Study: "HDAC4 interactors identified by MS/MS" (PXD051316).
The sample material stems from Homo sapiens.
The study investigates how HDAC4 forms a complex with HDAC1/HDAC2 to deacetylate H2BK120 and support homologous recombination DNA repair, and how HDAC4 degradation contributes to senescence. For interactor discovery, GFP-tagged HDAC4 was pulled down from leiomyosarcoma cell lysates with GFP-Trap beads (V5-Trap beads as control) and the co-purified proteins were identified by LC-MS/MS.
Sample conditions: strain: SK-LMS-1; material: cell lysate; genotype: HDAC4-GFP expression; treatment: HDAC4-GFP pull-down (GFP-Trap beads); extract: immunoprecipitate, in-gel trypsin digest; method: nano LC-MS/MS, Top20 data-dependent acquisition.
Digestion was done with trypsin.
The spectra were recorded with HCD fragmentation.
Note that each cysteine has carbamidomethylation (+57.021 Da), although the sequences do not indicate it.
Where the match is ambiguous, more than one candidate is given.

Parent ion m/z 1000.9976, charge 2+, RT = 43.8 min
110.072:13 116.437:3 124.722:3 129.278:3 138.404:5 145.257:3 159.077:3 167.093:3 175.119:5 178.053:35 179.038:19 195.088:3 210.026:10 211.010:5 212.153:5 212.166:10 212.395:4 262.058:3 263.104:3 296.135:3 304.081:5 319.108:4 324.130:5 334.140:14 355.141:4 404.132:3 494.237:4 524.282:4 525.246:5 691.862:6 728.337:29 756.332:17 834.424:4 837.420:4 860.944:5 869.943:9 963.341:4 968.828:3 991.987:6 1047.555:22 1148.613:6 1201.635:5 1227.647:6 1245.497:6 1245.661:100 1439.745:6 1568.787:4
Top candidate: FDAVEGHPTPLGGYNLSAR
How sure: almost certain
Modifications: none | Elemental formula: C89H133N25O28 | Precursor mass error: +2.7 ppm | Matched intensity: 64% | Protein: Histone deacetylase 4 (HDAC4, P56524) | Organism: Homo sapiens | Neutral mass: 1999.981 Da
Peaks accounted for:
110.072	imm. H
159.077	SA internal
167.093	GH-CO internal
175.119	y1
195.088	GH internal
263.104	b2
324.130	EGH internal
334.140	b3
524.282	y10++
691.862	y13++
728.337	a7
756.332	b7
834.424	y16++
837.420	y8
860.944	y17-H2O++
869.943	y17++
991.987	prec-H2O++
1047.555	y10
1148.613	y11
1227.647	y12-H2O
1245.661	y12
1439.745	y14
1568.787	y15